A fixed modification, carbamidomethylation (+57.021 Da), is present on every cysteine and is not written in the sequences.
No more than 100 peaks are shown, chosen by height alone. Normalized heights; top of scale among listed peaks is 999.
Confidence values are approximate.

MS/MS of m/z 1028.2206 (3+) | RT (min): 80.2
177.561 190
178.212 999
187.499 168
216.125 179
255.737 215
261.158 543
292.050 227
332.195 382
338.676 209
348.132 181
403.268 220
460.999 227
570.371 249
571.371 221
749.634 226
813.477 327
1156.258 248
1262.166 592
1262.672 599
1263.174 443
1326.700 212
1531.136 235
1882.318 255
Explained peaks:
ion	m/z
y(5)	570.371
y(15)^2	813.477
y(24)^2	1262.166
y(25)^2 +E	1326.700
b(2) +IF	261.158
b(3) +A	332.195
y(24)^2 iso1	1262.672
y(24)^2 iso2	1263.174
Likeliest peptide: IFAVEPELAADTAESLALGSIVEWPVAKR
Confidence in the match: low

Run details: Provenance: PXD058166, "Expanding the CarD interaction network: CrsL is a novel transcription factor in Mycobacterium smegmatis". The origin of the sample is Mycolicibacterium smegmatis. Experimental condition: material: cells; genotype: ApeB-FLAG; treatment: anhydrotetracycline induction; dose: 10 ng/mL anhydrotetracycline; time: stationary phase (24 h); medium: Middlebrook 7H9 with 0.2% glycerol and 0.05% Tween 80; extract: anti-FLAG immunoprecipitation eluate. Protease used: trypsin. Instrument: Orbitrap Fusion Lumos, HCD.